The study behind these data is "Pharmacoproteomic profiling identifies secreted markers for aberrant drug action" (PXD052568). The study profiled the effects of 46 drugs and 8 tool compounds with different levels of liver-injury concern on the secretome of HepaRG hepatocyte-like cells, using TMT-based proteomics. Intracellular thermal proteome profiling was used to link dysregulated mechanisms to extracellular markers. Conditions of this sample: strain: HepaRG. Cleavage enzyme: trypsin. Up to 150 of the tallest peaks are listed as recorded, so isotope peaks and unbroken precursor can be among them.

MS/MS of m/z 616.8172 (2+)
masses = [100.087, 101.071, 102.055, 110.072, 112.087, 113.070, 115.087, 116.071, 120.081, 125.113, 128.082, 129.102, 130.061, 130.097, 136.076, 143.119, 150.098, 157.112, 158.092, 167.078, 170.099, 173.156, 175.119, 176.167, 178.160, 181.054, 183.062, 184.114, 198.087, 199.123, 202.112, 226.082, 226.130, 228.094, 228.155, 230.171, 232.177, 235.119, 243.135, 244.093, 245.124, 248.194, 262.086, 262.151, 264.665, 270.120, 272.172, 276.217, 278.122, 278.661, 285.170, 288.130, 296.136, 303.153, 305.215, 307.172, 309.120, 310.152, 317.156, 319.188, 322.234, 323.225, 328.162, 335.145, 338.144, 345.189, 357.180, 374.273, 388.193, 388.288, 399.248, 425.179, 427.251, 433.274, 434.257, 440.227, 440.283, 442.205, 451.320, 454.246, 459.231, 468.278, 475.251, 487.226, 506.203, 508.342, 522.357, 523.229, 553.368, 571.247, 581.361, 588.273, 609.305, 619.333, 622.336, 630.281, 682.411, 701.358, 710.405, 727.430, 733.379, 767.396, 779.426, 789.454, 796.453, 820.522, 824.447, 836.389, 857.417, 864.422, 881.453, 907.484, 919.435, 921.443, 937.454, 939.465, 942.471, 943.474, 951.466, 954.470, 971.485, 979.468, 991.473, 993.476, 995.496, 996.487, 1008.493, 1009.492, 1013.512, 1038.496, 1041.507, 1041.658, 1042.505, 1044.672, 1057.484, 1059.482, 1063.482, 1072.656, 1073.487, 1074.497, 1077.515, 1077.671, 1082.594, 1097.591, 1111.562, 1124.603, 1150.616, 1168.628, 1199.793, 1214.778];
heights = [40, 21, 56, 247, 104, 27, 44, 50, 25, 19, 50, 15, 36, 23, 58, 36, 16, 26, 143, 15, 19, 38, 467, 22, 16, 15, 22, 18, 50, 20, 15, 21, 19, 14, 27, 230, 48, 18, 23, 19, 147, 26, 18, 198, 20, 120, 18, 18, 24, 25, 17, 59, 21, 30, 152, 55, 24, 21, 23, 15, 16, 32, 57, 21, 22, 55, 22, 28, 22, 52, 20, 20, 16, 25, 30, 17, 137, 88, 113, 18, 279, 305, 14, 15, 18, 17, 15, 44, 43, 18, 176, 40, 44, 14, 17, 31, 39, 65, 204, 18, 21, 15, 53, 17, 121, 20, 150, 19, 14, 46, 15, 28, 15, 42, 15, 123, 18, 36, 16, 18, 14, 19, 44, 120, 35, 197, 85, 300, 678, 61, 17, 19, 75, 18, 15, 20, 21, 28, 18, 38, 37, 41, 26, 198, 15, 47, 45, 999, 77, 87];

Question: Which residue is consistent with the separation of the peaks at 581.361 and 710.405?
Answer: The match is glutamate (E): gap 129.044, residue mass 129.043.

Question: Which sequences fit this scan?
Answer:
- [+304.2071]-YIENM[+15.9949]SR [very high, 99%]

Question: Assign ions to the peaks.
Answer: 175.119 is y(1), 468.278 is b(1), 459.231 is y(4)-CH4SO, 710.405 is b(3), 262.151 is y(2), 581.361 is b(2), 305.215 is whole tag, 824.447 is b(4), 245.124 is y(2)-NH3, 158.092 is y(1)-NH3, 440.283 is a(1), 796.453 is a(4), 112.087 is imm(R-NH3), 701.358 is y(6)-CH4SO, 136.076 is imm(Y), 102.055 is imm(E), 345.189 is y(3)-CH4SO, 523.229 is y(4), 553.368 is a(2), 588.273 is y(5)-CH4SO, 682.411 is a(3), 907.484 is b(5)-CH4SO, 506.203 is y(4)-NH3, 971.485 is b(5)

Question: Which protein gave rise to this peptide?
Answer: PHD finger protein 6 (PHF6, Q8IWS0), residues 313 to 319.

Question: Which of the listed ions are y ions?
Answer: y1, y2 and y4.

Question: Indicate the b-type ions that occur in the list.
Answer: b1, b2, b3, b4 and b5.